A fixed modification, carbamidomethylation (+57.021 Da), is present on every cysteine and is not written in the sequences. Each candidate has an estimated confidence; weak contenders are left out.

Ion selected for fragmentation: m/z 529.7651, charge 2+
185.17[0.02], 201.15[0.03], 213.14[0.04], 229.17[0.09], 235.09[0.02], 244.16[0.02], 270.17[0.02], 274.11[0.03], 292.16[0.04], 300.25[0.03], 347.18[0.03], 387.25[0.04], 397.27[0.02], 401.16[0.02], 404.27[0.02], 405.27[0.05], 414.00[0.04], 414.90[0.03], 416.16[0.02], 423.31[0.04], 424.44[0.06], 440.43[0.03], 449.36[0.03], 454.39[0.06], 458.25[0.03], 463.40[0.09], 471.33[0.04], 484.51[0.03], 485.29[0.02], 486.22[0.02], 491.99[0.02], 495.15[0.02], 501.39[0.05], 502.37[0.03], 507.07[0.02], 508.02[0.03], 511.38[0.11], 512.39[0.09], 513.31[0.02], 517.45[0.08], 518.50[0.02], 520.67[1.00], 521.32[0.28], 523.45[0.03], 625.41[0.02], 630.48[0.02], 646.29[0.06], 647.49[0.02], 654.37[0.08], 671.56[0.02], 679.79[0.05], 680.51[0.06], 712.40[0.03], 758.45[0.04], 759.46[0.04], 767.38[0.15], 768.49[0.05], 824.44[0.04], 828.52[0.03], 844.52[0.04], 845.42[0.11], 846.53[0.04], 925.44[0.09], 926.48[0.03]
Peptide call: KAFSGYLGTD
Confidence in the match: 0.99
Modified residues: none; Calculated monoisotopic mass: 1057.5080 Da; Precursor error: +7.2 ppm; Matched intensity: 45%; Bond coverage: 5 of 9; Measured neutral mass: 1057.516 Da
Fragment ions:
235.09,y2
274.11,y3-H2O
292.16,y3
347.18,b3
387.25,y4-H2O
405.27,y4
463.40,b9++ or a5
520.67,prec-H2O++
654.37,b6
712.40,y7
767.38,b7
768.49,b7 isotope
824.44,b8
925.44,b9
926.48,b9 isotope

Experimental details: Conditions of this sample: run type: standard; material: synthetic tryptic peptide pool. Spectra from Orbitrap Fusion ETD, fragmentation method CID. Fragment masses are of low resolution, good to about 0.5 m/z. Origin: chemical peptide synthesis.